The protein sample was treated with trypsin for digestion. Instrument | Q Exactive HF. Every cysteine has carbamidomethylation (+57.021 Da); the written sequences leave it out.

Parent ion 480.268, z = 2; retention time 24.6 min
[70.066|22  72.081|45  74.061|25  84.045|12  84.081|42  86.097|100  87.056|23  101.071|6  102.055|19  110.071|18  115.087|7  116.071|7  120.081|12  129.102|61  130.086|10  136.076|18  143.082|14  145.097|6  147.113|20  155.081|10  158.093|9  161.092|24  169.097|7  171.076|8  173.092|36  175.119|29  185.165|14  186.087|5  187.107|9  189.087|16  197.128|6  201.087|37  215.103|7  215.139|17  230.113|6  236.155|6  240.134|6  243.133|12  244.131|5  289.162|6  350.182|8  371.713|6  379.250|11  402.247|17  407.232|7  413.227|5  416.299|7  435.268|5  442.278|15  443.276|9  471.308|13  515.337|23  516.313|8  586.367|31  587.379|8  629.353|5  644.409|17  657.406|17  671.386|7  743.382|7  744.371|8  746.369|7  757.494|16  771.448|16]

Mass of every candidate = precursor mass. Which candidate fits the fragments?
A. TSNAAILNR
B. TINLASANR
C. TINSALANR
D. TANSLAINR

A
b and y ions matched to peaks: 7 for A, 3 for B, 3 for C and 5 for D.

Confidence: 0.99
Matched peaks: a1 = 74.06 | imm L/I = 86.10 | imm N = 87.06 | y1-17 = 158.09 | a2 = 161.09 | b2-18 = 171.08 | y1 = 175.12 | b2 = 189.09 | y2 = 289.16 | y3 = 402.25 | y5 = 586.37 | y6 = 657.41 | y7 = 771.45